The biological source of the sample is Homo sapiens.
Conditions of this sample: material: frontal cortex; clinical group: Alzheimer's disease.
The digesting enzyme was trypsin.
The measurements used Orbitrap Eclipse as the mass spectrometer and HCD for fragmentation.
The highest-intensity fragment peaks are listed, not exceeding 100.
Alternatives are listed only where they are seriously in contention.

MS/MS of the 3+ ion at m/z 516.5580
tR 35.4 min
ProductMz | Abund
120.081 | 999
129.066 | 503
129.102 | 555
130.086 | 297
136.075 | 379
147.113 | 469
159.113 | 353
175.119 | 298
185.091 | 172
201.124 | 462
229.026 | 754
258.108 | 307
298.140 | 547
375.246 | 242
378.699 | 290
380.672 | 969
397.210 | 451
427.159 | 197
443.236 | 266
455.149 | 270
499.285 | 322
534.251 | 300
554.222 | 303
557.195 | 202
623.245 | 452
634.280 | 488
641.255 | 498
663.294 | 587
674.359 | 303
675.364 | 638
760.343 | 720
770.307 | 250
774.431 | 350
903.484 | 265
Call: SDDHVSFPEDQSGK - very strong
PTMs: none | Calculated mass: 1546.6536 Da | Mass error: -0.9 ppm | Cleavages seen: 7 of 13 | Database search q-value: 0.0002 | Protein match: Rho GTPase-activating protein 32 (ARHGAP32, A7KAX9) | Protein positions: 1176-1189 | Species: Homo sapiens | Order not shown by the fragments: S1-H4, D10-G13
Interpreted peaks:
imm(F) 120.081
y7++ 380.672
y7 760.343
y6 663.294
y1-H2O 129.102
b6 641.255
y1 147.113
b6-H2O 623.245
b5 554.222
y5 534.251
y1-NH3 130.086
b4 455.149
b7-H2O 770.307
a4 427.159